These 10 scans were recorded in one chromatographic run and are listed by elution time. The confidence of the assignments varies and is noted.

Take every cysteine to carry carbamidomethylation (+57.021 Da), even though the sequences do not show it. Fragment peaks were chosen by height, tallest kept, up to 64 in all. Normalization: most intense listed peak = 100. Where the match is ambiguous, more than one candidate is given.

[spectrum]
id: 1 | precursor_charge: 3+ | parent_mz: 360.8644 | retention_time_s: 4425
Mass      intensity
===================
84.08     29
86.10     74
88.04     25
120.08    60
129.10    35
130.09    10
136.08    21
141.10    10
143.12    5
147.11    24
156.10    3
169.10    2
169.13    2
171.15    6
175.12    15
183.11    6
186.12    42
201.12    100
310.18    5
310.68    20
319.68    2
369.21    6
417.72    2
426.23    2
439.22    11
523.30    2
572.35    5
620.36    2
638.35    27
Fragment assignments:
immonium K-NH3	84.08
immonium L/I	86.10
a1	88.04
y1-H2O	129.10
y1-NH3	130.09
immonium Y	136.08
y1	147.11
a2	201.12
y5 2+	319.68
y6 2+	369.21
y7-NH3 2+	417.72
y7 2+	426.23
y3	439.22
y5	638.35
Candidate sequences:
* DINVAKYEK as its M+1 isotope (almost certain)
Calculated mass: 1078.5659 Da
Matched intensity: 67%
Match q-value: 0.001
From protein: Probable efflux pump outer membrane protein TtgC (ttgC, Q88N32)
Location: 368-376
Organism: Pseudomonas putida

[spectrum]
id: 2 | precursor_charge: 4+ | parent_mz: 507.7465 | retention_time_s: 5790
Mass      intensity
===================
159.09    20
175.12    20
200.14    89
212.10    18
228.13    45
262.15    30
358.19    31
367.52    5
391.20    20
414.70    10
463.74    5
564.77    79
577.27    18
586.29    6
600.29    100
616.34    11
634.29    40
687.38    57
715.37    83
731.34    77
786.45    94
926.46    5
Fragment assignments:
immonium W	159.09
y1	175.12
y2	262.15
y3	391.20
y7 2+	414.70
b10 2+	564.77
y4	577.27
b11 2+	600.29
y5	634.29
y6	731.34
Candidate sequences:
* YGGQHGRPFQAPPGWESR as its M+1 isotope (highly likely)
Calculated mass: 2025.9558 Da
Matched intensity: 48%
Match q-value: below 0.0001
From protein: Curved DNA-binding protein (cbpA, Q88DH7)
Location: 71-88
Organism: Pseudomonas putida

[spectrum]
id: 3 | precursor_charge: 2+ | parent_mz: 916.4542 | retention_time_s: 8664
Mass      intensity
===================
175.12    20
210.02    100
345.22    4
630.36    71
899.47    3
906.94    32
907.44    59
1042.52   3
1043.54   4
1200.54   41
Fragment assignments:
y1	175.12
y3	345.22
y6	630.36
precursor-NH3 2+	906.94
precursor-NH3 2+ isotope	907.44
b11	1200.54
Candidate sequences:
* RGEMVVCVGPDGVEVAR as its M+2 isotope (highly likely)
Calculated mass: 1828.8924 Da
Matched intensity: 67%
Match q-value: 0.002
From protein: Glutamate 5-kinase (proB, Q88Q07)
Location: 314-330
Organism: Pseudomonas putida

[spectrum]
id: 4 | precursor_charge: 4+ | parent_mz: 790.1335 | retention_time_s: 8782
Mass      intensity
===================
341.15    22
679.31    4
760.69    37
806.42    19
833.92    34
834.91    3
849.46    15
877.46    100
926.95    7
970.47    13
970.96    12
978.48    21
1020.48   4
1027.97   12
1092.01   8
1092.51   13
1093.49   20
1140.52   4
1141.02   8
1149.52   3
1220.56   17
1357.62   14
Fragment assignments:
internal PGAD	341.15
y12 2+	679.31
y22 3+	760.69
b6	806.42
y15 2+	833.92
a7	849.46
b7	877.46
y17 2+	926.95
y18 2+	970.47
y9	1020.48
y19 2+	1027.97
y21 2+	1092.01
y21 2+ isotope	1092.51
y22 2+	1140.52
y22 2+ isotope	1141.02
y10	1149.52
y11	1220.56
y12	1357.62
Candidate sequences:
* MLRELYAPGADSGEPIVHAEGEECGLVTR as its M+1 isotope (highly likely)
Calculated mass: 3155.5016 Da
Matched intensity: 86%
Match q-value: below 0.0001
From protein: XRE family transcriptional regulator (PP_2884, Q88IW5)
Location: 104-132
Organism: Pseudomonas putida

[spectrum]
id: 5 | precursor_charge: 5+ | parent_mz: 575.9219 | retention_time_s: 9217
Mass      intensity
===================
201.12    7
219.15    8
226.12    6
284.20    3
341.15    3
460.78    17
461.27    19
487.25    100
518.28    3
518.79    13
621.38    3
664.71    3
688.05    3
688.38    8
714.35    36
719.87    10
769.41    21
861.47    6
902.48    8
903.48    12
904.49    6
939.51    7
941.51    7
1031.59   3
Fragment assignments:
b3	284.20
internal PQD	341.15
y4	487.25
b20 3+	688.05
b20 3+ isotope	688.38
b16 2+	861.47
y9	941.51
Candidate sequences:
* ALVIDIRPAKEYSAGHIVGAVNIPQDK as its M+1 isotope (about even)

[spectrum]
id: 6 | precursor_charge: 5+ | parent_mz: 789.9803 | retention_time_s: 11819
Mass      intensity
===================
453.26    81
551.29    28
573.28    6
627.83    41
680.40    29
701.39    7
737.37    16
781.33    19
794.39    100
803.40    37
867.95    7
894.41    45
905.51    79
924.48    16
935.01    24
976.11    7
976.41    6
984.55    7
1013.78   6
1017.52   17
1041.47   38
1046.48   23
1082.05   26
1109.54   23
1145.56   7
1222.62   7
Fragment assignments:
y8 2+	453.26
y6	680.40
b7	781.33
y21 3+	803.40
b8	894.41
y8	905.51
b9	1041.47
Candidate sequences:
* SPDHCLALFFMDTPPEDHRHFDTSALPQYGTLVK as its M+3 isotope (about even)
* SPDHCLALFFM[Oxidation]DTPPEDHRHFDTAALPQYGTLVK as its M+3 isotope (less likely)
The evidence is split between these peptides.

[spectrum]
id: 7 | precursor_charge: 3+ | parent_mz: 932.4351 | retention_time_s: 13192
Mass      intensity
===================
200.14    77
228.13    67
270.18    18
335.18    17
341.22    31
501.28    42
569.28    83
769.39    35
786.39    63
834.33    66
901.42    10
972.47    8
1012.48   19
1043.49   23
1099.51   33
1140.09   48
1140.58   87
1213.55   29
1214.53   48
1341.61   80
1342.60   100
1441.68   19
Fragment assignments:
a2	200.14
b2	228.13
y3	335.18
b3	341.22
y5	569.28
y7	769.39
y9	1012.48
y10	1099.51
y11	1214.53
y13	1342.60
y14	1441.68
Candidate sequences:
* NLLDGTFSGSSFQVGAN[Deamidated]SNESISFGMK (about even)
* NLLDGTFSGSSFQVGANSNESISFGMK as its M+1 isotope (less likely)
The 1 Da shift has two readings: isotope or deamidation.

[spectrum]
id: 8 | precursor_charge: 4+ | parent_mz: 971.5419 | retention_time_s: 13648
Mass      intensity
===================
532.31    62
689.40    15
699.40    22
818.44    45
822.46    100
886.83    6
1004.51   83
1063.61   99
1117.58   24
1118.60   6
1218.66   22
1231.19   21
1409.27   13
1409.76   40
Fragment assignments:
y11 2+	532.31
y7	699.40
y11	1063.61
b27 2+	1409.76
Candidate sequences:
* LLLVGTRFPALDAFAQAHPQVTIDTAAPGPLPAELAAK as its M+2 isotope (about even)

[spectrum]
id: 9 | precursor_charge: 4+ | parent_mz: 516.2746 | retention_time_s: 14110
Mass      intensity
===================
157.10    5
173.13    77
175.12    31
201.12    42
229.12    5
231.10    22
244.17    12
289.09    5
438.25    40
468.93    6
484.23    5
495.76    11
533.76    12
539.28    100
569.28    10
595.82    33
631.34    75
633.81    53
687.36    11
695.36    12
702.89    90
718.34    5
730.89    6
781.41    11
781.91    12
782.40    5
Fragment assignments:
b2	157.10
internal VT-CO	173.13
y1	175.12
internal VT	201.12
internal TE	231.10
y7 2+	438.25
y8 2+	495.76
y9 2+	539.28
y10 2+	595.82
y11 2+	631.34
y12 2+	695.36
y13 2+	730.89
y14 2+	781.41
y14 2+ isotope	781.91
b8-H2O	782.40
Candidate sequences:
* GVTELTAQAISDAICSIRR as its M+1 isotope (almost certain)
Calculated mass: 2060.0684 Da
Matched intensity: 69%
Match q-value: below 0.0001
From protein: UDP-N-acetylenolpyruvoylglucosamine reductase (murB, Q88LM5)
Location: 207-225
Organism: Pseudomonas putida

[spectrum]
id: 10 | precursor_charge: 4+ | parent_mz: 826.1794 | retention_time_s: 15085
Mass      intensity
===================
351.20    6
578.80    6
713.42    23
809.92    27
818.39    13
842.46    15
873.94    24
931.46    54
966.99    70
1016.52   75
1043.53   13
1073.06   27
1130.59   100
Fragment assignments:
y3	351.20
y15 2+	809.92
y16 2+	873.94
y17 2+	931.46
y18 2+	966.99
y19 2+	1016.52
b10	1043.53
y20 2+	1073.06
Candidate sequences:
* SLAANDQVLMLLVADQGCRPLADISVQAFGK as its M+1 isotope (more likely than not)
* SLAAN[Deamidated]DQVLMLLVADQGCRPLADISVQAFGK (less likely)
The 1 Da shift has two readings: isotope or deamidation.
From protein: HDOD domain-containing protein (PP_4906, Q88DC1)
Location: 464-494
Organism: Pseudomonas putida

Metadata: Organism: Pseudomonas putida KT2440. The study asks how loss of the tRNA pseudouridine synthases TruA or RluA changes the proteome of Pseudomonas putida, in relation to an elevated mutation frequency. Wild-type, truA deletion and rluA deletion strains were grown in three independent cultures each to mid-log phase and compared by label-free whole-cell proteomics. Sample details: strain: PaW85 (KT2440 isogenic); material: whole cells; genotype: truA deletion; medium: M9 glucose + casamino acids; time: mid-log phase. The protease used was trypsin. The measurements were made on LTQ Orbitrap XL.